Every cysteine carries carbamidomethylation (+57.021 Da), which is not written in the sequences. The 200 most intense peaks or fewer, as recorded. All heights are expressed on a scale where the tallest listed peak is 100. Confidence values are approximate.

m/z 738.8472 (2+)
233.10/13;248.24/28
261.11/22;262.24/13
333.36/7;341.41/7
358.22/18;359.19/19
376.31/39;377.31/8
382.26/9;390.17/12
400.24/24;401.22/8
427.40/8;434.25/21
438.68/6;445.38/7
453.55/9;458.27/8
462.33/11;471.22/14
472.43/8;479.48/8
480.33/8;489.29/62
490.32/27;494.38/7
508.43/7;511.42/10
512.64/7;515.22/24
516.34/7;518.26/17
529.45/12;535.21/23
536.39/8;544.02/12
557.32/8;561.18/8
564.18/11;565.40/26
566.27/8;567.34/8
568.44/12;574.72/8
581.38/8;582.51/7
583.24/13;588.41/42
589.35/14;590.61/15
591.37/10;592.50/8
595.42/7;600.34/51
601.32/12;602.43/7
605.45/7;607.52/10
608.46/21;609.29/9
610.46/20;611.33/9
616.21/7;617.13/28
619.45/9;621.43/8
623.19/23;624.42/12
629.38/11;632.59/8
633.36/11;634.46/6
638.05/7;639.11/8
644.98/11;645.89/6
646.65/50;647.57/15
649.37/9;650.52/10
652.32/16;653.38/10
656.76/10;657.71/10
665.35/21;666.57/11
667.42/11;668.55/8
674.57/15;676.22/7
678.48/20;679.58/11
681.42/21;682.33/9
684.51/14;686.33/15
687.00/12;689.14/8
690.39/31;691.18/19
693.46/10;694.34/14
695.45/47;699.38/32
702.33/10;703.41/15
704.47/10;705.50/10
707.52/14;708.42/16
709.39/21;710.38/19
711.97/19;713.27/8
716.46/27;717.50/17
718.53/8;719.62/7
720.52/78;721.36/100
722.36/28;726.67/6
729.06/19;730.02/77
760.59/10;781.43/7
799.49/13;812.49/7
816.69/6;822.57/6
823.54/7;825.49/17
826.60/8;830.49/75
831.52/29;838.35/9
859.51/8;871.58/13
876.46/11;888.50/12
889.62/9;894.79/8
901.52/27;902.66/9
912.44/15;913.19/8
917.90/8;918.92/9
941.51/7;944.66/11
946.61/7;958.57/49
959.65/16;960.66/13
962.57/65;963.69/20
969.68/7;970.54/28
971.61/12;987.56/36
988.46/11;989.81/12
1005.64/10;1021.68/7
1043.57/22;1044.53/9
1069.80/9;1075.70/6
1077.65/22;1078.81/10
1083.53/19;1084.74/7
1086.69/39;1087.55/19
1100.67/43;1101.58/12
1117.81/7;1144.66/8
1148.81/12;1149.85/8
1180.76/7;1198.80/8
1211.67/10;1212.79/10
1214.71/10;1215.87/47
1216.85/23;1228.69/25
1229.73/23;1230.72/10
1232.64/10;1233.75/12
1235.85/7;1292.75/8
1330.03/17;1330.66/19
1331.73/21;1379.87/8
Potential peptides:
#1 PSGSADHFLMTADK: 0.99
Calculated monoisotopic mass: 1475.6715 Da
Explained intensity: 17%
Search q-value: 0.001
From protein: NADH dehydrogenase I, G subunit (MXAN_2728, Q1D8S8)
Residues: 338-351
Protein's organism: Myxococcus xanthus
Residues whose order the peaks leave open: G3-A5, A12-D13
Explained peaks: 333.36 = y3, 434.25 = y4, 565.40 = y5, 678.48 = y6, 825.49 = y7, 962.57 = y8, 1077.65 = y9, 1292.75 = y12, 646.65 = y12²⁺, 690.39 = y13²⁺, 400.24 = b5, 515.22 = b6, 652.32 = b7, 912.44 = b9, 1043.57 = b10, 1330.66 = b13, 382.26 = b5-H2O, 781.43 = b8-H2O, 730.02 = parent-H2O²⁺, 401.22 = b5 iso1, 516.34 = b6 iso1, 566.27 = y5 iso1, 679.58 = y6 iso1, 826.60 = y7 iso1, 963.69 = y8 iso1, 1044.53 = b10 iso1, 1078.81 = y9 iso1

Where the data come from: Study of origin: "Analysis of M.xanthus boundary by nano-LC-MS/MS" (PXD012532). Sample origin: Myxococcus xanthus DK 1622. Conditions of this sample: strain: DK1622; material: colony cells from interaction zone; medium: CTT agar (1.5%); pairing: wild type with wild type (non-boundary); genotype: wild type. Cleavage enzyme: trypsin. Fragment spectra were generated by CID and measured on LTQ Orbitrap Velos. Low-resolution MS/MS; allow 0.5 m/z on fragment masses.